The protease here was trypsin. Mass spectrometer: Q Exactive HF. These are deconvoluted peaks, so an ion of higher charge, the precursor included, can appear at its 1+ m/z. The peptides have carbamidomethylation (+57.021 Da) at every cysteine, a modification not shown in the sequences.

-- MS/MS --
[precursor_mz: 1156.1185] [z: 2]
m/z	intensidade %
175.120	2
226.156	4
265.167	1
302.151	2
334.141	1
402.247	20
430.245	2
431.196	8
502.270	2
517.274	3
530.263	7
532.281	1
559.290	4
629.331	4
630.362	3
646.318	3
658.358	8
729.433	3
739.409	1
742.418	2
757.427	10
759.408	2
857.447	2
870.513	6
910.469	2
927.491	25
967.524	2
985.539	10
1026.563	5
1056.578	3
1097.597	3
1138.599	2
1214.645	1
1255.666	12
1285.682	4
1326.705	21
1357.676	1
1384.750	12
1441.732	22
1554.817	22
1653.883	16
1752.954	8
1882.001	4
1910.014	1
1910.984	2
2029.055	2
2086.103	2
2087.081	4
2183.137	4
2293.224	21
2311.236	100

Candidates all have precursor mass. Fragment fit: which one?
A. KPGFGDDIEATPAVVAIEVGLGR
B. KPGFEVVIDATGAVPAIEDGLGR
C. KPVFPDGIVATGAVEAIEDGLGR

Option B, KPGFEVVIDATGAVPAIEDGLGR. In terms of matched b and y ions, the counts are 10 for A, 29 for B and 9 for C.

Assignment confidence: secure
Marked peaks:
175.120: y1
226.156: b2
265.167: b3-H2O
302.151: internal PGF
334.141: internal GFE
402.247: y4
430.245: b4
431.196: internal PGFE
517.274: y5
530.263: internal PGFEV
559.290: b5
629.331: internal PGFEVV
630.362: a6
646.318: y6
658.358: b6
729.433: a7
739.409: b7-H2O
757.427: b7
759.408: y7
870.513: b8
910.469: y9-NH3
927.491: y9
967.524: b9-H2O
985.539: b9
1026.563: y10
1056.578: b10
1097.597: y11
1214.645: b12
1255.666: y13
1285.682: b13
1326.705: y14
1384.750: b14
1441.732: y15
1554.817: y16
1653.883: y17
1752.954: y18
1882.001: y19
2029.055: y20
2086.103: y21
2183.137: y22
2311.236: prec